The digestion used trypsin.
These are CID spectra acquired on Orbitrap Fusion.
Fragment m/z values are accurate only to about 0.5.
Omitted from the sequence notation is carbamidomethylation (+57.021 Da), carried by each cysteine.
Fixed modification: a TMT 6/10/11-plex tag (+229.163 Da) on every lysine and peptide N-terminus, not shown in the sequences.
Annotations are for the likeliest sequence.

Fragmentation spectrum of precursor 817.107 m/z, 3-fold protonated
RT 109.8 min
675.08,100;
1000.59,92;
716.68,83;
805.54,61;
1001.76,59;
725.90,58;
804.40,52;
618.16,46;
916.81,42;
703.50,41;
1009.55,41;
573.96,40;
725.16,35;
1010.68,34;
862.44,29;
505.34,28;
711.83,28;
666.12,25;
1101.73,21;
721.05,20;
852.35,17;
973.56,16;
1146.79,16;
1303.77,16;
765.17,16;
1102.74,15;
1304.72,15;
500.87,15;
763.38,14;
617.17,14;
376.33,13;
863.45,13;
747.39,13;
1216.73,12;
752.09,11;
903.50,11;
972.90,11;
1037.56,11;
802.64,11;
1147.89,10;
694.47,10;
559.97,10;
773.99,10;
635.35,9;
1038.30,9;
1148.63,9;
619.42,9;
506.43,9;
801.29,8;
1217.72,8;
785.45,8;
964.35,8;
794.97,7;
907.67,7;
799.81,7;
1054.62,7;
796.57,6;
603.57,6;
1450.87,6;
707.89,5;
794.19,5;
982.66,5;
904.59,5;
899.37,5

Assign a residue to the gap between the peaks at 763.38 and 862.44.
The distance between the peaks is 99.06, which fits the residue mass of valine (V), 99.07.

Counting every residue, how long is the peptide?
Residue count: 17.

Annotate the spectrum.
| m/z | ion |
|---|---|
| 376.33 | y1 +K |
| 505.34 | y2 +E |
| 618.16 | y3 +I |
| 747.39 | y4 +E |
| 804.40 | y5 +G |
| 903.50 | y6 +V |
| 1000.59 | y7 +P |
| 500.87 | y7 2+ |
| 1101.73 | y8 +T |
| 1216.73 | y9 +D |
| 1303.77 | y10 +S |
| 721.05 | y11 2+ +H |
| 703.50 | y16 3+ |
| 635.35 | b3 +LYE |
| 763.38 | b4 +Q |
| 862.44 | b5 +V |
| 1009.55 | b6 +F |
| 1146.79 | b7 +H |
| 573.96 | b7 2+ |
| 675.08 | b9 2+ +SD |
| 725.16 | b10 2+ +T |
| 773.99 | b11 2+ +P |
| 852.35 | b13 2+ +VG |
| 916.81 | b14 2+ +E |
| 1037.56 | b16 2+ +IE |
| 982.66 | y7-H2O |
| 711.83 | y11-H2O 2+ |
| 785.45 | y12-H2O 2+ |
| 666.12 | b9-H2O 2+ |
| 765.17 | b11-H2O 2+ |
| 907.67 | b14-H2O 2+ |
| 617.17 | b8 2+ or b3-H2O |
| 972.90 | y15 2+ or b15 2+ |
| 863.45 | b5 13C |
| 904.59 | y6 13C |
| 1001.76 | y7 13C |
| 1102.74 | y8 13C |
| 1147.89 | b7 13C |
| 1217.72 | y9 13C |
| 1304.72 | y10 13C |

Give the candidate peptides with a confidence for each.
* LYEQVFHSDTPVGEIEK (confidence 99%)